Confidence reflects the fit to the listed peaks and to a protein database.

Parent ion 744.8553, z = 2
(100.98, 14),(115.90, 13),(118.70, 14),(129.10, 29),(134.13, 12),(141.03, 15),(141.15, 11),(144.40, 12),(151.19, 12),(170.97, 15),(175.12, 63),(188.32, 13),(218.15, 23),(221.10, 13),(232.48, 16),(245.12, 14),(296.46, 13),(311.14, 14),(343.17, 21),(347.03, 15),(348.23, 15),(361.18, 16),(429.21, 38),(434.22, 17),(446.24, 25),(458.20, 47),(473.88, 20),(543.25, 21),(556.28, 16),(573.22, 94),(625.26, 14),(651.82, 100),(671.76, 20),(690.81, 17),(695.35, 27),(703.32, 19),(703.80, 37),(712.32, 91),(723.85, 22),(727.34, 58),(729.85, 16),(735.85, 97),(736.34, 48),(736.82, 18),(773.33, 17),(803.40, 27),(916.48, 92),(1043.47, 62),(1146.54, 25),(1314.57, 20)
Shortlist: {"GERDDLSGVNPSSR": "99%"}
Formula: C58H97N21O25
Theoretical neutral mass: 1487.6964 Da
Precursor error: -0.3 ppm
Matched intensity: 55%
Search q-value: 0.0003
Residues the ladder does not order: G1-E2, G8-N10, P11-S13
Assignments: y1+ = 175.12, y4+ = 446.24, y8+ = 803.40, y9+ = 916.48, y11+ = 1146.54, y12++ = 651.82, b3+ = 343.17, b4+ = 458.20, b5+ = 573.22, b7+ = 773.33, b10+ = 1043.47, b13+ = 1314.57, y2-NH3+ = 245.12, y4-NH3+ = 429.21, y5-NH3+ = 543.25, prec-H2O++ = 735.85, prec-NH3++ = 736.34

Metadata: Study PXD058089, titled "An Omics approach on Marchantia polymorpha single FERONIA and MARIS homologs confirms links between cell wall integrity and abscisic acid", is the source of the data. Derived from Marchantia polymorpha. The enzyme used for digestion was trypsin. The peptide ions were fragmented by HCD; the mass spectrometer was Q Exactive Plus.